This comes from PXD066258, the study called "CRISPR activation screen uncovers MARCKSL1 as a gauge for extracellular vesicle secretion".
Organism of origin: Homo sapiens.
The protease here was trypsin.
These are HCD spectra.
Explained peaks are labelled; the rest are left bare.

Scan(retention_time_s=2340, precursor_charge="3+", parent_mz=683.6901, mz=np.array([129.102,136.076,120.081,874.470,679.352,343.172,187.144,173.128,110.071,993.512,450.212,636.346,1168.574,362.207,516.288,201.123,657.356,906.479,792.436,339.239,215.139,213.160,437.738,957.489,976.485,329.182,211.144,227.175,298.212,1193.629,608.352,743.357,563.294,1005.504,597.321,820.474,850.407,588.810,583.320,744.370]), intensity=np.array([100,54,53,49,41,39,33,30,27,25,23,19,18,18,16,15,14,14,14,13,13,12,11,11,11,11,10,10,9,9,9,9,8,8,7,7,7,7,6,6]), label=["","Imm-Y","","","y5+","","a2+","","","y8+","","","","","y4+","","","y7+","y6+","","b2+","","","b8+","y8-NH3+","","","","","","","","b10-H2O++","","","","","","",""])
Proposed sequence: TIKDLQEEVSNLYNNIR
Chance of being right: 0.90
Mods: none
Molecular formula: C88H145N25O31
Precursor error: -2.6 ppm
Backbone bonds with an ion: 7 of 16
Taxon: Homo sapiens
Measured neutral mass: 2048.048 Da
Residues whose order the peaks leave open: T1-I2, K3-E8, N14-R17